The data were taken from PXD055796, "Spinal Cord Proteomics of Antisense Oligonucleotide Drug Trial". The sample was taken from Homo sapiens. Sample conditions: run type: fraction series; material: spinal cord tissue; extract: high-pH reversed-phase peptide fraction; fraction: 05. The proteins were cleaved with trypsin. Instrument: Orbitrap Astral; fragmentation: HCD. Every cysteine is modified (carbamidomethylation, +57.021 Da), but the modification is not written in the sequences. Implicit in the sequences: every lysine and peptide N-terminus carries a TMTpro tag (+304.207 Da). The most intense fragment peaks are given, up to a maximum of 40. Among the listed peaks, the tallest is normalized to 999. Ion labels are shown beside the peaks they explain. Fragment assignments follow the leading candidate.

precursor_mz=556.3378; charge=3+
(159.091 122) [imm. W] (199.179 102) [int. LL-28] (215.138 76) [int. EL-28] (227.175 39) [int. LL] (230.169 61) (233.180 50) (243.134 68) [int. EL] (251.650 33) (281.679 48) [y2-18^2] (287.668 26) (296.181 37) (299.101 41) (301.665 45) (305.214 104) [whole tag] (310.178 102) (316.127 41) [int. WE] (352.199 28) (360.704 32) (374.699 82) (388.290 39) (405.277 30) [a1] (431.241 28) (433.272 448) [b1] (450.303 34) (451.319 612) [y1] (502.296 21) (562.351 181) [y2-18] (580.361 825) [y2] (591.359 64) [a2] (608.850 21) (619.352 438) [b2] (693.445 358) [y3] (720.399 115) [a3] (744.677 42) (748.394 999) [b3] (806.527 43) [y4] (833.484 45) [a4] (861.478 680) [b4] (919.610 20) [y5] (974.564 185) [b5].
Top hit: QWELLLEK (very strong)
Mods: only the fixed ones | Calculated monoisotopic mass: 1665.9951 Da | Matched intensity: 89% | Cleavages seen: 7 of 7 | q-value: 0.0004 | Protein match: Spectrin alpha chain, non-erythrocytic 1 (SPTAN1, Q13813)